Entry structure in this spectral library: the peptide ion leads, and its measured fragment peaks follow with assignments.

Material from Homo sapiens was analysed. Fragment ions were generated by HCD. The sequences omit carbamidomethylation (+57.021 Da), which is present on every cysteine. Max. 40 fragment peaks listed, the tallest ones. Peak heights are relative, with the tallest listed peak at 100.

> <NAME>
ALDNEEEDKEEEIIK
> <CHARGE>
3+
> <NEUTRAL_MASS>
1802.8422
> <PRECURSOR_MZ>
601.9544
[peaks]
  102.055=2 <E immonium>
  129.102=7 <y1-H2O>
  130.086=4 <y1-NH3>
  147.113=13 <y1>
  157.133=68 <a2>
  184.169=2
  185.128=17 <b2>
  229.118=3 <int. LD>
  230.077=5 <int. DN>
  260.197=9 <y2>
  262.139=2
  300.155=4 <b3>
  359.120=4 <int. DNE>
  373.281=3 <y3>
  423.204=2
  473.283=2
  488.162=2 <int. DNEE>
  502.269=2 <y8 2+>
  502.323=3 <y4>
  557.783=2 <y9-H2O 2+>
  578.277=2 <y14 3+>
  622.306=3 <y10-H2O 2+>
  631.313=5 <y10 2+>
  631.367=3 <y5>
  686.828=3 <y11-H2O 2+>
  695.833=8 <y11 2+>
  744.342=3 <y12-NH3 2+>
  752.854=18 <y12 2+>
  760.406=4 <y6>
  801.363=6 <y13-H2O 2+>
  801.859=11 <y13-NH3 2+>
  810.368=100 <y13 2+>
  815.855=3
  866.910=11 <y14 2+>
  888.504=4 <y7>
  1003.529=4 <y8>
  1132.574=4 <y9>
  1247.453=4
  1261.615=2 <y10>
  1360.537=2
Match confidence: 0.99

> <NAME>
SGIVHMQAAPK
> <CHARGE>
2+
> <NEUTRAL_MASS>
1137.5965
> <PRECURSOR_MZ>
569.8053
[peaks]
  110.071=11 <H immonium>
  120.080=8
  129.102=19 <y1-H2O>
  136.075=31
  147.112=21 <y1>
  213.992=6
  226.154=22 <y2-H2O>
  237.134=6 <int. VH>
  244.165=100 <y2>
  258.145=56 <b3>
  274.012=23
  284.008=33
  299.137=23
  315.201=7 <y3>
  391.701=46 <y7 2+>
  407.206=29
  441.236=44 <y8 2+>
  448.741=7
  466.276=9 <a5>
  494.273=23 <b5>
  497.780=7 <y9 2+>
  504.861=6
  514.298=9 <y5>
  539.239=33
  615.316=13
  625.308=11 <b6>
  627.808=6
  645.338=45 <y6>
  707.535=8
  716.353=10
  753.369=16 <b7>
  782.396=85 <y7>
  813.403=52
  824.403=31 <b8>
  825.394=8
  864.454=8
  878.424=7 <b9-NH3>
  881.465=27 <y8>
  895.442=59 <b9>
  916.444=6
Match confidence: 0.99

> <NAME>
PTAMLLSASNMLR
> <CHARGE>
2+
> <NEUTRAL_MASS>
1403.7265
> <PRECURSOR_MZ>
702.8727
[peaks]
  110.072=13
  120.081=17
  129.103=32
  136.076=68
  171.113=29 <a2>
  175.119=15 <y1>
  181.097=25 <b2-H2O>
  199.108=18 <b2>
  200.140=7
  201.124=16 <int. LS>
  252.135=26 <b3-H2O>
  270.145=57 <b3>
  284.010=13
  299.009=7
  313.024=15
  315.040=28
  345.141=18
  346.176=8
  373.189=19 <a4>
  401.186=37 <b4>
  486.278=13 <a5>
  514.270=27 <b5>
  599.999=7
  600.334=15
  691.355=27 <y6>
  778.388=95 <y7>
  797.416=19
  800.438=8
  800.742=7
  850.962=13
  891.477=100 <y8>
  898.989=16
  899.498=31
  934.476=21
  1004.561=56 <y9>
  1047.566=17
  1135.596=29 <y10>
  1175.651=14
  1206.628=36 <y11>
  1307.674=16 <y12>
Match confidence: 0.99

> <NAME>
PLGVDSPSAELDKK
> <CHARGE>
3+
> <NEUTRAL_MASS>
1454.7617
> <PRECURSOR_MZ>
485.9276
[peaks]
  129.102=79 <y1-H2O>
  136.076=21
  147.113=24 <y1>
  157.097=28 <int. GV>
  183.149=100 <a2>
  211.145=32 <b2>
  226.119=13
  244.130=13 <int. DK>
  255.019=14
  268.165=16 <b3>
  272.124=16 <int. GVD>
  275.208=77 <y2>
  339.239=17 <a4>
  367.234=18 <b4>
  390.235=21 <y3>
  417.711=14
  436.256=20
  443.741=53
  444.244=68 <y8 2+>
  482.262=43 <b5>
  487.762=18 <y9 2+>
  496.995=27
  503.319=32 <y4>
  545.278=13 <y10 2+>
  551.282=36 <b6-H2O>
  569.293=57 <b6>
  613.281=18 <int. PSAELD>
  614.297=15
  623.320=50 <y12 2+>
  632.363=40 <y5>
  679.862=16 <y13 2+>
  680.358=19 <y13 2+ 13C>
  703.399=55 <y6>
  735.369=19 <b8-H2O>
  790.431=70 <y7>
  800.434=13
  869.475=13 <y8-H2O>
  887.484=61 <y8>
  974.514=21 <y9>
  1089.544=28 <y10>
Match confidence: 0.99